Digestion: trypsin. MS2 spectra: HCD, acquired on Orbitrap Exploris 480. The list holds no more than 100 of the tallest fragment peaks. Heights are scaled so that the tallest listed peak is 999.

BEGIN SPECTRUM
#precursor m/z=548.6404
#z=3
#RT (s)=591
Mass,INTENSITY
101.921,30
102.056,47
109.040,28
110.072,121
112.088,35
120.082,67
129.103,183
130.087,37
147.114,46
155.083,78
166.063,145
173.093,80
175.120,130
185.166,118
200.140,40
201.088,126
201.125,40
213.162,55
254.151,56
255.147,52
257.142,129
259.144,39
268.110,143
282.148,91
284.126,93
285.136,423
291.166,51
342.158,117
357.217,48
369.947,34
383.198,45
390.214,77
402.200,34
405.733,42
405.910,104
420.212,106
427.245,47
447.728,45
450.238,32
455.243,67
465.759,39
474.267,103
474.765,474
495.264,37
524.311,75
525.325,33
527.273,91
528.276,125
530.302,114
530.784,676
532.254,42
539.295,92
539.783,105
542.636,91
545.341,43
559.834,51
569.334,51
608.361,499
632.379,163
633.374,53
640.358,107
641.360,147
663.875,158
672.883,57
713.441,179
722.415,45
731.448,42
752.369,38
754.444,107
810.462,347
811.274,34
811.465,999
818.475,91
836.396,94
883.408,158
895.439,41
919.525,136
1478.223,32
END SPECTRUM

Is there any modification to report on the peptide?
Nope.

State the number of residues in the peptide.
Length: 15 residues.

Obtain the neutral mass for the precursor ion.
The neutral mass is 1642.899 Da, from (m/z − 1.00728) × 3.

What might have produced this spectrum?
EAVEPAKTSVSELKR
Confidence: very strong

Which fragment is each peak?
102.056 a1, 112.088 imm R-NH3, 173.093 a2, 175.120 y1, 200.140 y3-NH3²⁺, 201.088 b2, 282.148 b3-H2O, 357.217 y6-H2O²⁺, 524.311 y9²⁺, 542.636 parent-H2O³⁺, 545.341 y4, 559.834 y10²⁺, 608.361 y11²⁺, 632.379 y5, 663.875 y12-H2O²⁺, 672.883 y12²⁺, 713.441 y6-H2O, 722.415 y13²⁺, 731.448 y6, 818.475 y7, 919.525 y8
Further peaks fit a co-eluting peptide: FHGLLHSGAR (2+, m/z 547.80): 285.136 b2, 342.158 b3, 390.214 y4, 455.243 b4, 527.273 y5, 640.358 y6, 810.462 y8